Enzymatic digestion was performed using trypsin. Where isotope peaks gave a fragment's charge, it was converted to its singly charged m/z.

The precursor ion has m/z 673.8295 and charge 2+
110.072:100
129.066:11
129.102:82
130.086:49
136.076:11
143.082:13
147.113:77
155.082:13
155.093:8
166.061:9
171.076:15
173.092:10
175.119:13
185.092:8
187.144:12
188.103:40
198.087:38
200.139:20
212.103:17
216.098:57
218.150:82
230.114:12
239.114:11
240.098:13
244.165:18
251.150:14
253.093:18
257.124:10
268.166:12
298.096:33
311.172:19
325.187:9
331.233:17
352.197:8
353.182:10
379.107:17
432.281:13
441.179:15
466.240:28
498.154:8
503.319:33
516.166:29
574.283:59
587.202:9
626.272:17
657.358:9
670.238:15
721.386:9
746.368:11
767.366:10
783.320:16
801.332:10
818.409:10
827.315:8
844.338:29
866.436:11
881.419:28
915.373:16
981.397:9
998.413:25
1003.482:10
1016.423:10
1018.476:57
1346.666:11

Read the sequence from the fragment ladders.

The precursor's neutral mass is 1345.644 Da, given m/z 673.8295 and charge 2+.

Starting from water plus a proton (19.018), the y series reads from the C-terminus:
y1 147.113: +128.095 = K
y2 218.150: +71.037 = A
y3 331.233: +113.083 = L/I
y4 432.281: +101.048 = T
y5 503.319: +71.038 = A
y(n) 721.386: +218.067 = tentatively A + M(+15.99), or M + S, order unknown
y(n) 881.419: +160.033 = C(+57.02)
y(n) 1018.476: +137.057 = H
How far from the last y ion to MH+? 328.18 = a gap that this step does not resolve

Reading the b ions from the N-terminus, with a proton (1.007) as the start:
b2 216.098: +215.091 = tentatively N + T, or Q + S, order unknown
b4 466.240: +250.142 = tentatively H + L/I, order unknown
b5 626.272: +160.032 = C(+57.02)
b(n) 844.338: +218.066 = tentatively A + M(+15.99), or M + S, order unknown
b(n) 915.373: +71.035 = A
b(n) 1016.423: +101.050 = T
What remains between the final b ion and the whole peptide (MH+, less water)? 312.22 = possibly R + R

Across the two ladders, b 216.098 to the complement of y 1018.476: 113.09 = L/I

The steps fix <215.091>LHC(+57.02)<218.066>ATLAK, where a mass stands for residues that they leave open. L = Leu or Ile.

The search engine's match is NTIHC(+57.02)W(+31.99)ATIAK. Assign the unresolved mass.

The gap of 215.091 is NT, calculated 215.091.
The gap of 218.066 is W(+31.99), calculated 218.069.
Total: 1345.645 Da calculated, 1345.644 Da from the precursor.

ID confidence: 90%
Marked peaks:
ion	m/z
imm(H)	110.07
y1-H2O	129.10
y1-NH3	130.09
y1	147.11
int(AT-H2O)	155.08
int(AT)	173.09
a2	188.10
b2-H2O	198.09
y2-H2O	200.14
b2	216.10
y2	218.15
int(IH)	251.15
int(HC(+57.02))	298.10
b3-H2O	311.17
y3	331.23
int(TIH)	352.20
int(C(+57.02)W(+31.99))	379.11
y4	432.28
b4	466.24
y5	503.32
int(HC(+57.02)W(+31.99))	516.17
int(HC(+57.02)W(+31.99)A)	587.20
b5	626.27
y6	721.39
b6-NH3	827.32
b6	844.34
y7	881.42
b7	915.37
b8-H2O	998.41
b8	1016.42
y8	1018.48